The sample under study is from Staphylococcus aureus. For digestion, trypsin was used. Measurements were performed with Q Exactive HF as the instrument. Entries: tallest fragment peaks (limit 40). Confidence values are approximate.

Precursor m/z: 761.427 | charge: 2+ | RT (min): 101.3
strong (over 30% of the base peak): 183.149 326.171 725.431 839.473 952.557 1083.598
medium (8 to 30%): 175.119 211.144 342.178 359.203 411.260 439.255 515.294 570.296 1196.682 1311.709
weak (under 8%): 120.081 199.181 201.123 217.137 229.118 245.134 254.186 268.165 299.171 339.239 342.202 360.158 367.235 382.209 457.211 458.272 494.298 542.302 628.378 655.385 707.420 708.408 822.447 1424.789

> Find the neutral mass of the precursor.
Evaluating 2 × (m/z − 1.00728) gives 1520.839 Da.

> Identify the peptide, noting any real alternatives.
PIDIMLNPLGVPSR - 99%

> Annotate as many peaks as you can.
ion	m/z
b3	326.171
y7	725.431
a2	183.149
y8	839.473
y10	1083.598
y9	952.557
y3	359.203
y12	1311.709
b4	439.255
a4	411.260
b2	211.144
y3-NH3	342.178
y11	1196.682
y5	515.294
y1	175.119
b5	570.296
internal ID	229.118
y8-NH3	822.447
internal DIM	360.158
internal ID-CO	201.123
internal PLG	268.165
y13	1424.789
internal PLGV	367.235
y4	458.272
y7-NH3	708.408
y6	628.378
internal IM-CO	217.137
y10++	542.302
internal IDI	342.202
internal IM	245.134
internal NPLG	382.209
y7-H2O	707.420

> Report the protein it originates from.
DNA-directed RNA polymerase subunit beta (rpoB, Q932F8), residues 952 to 965.

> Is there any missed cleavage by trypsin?
No missed sites.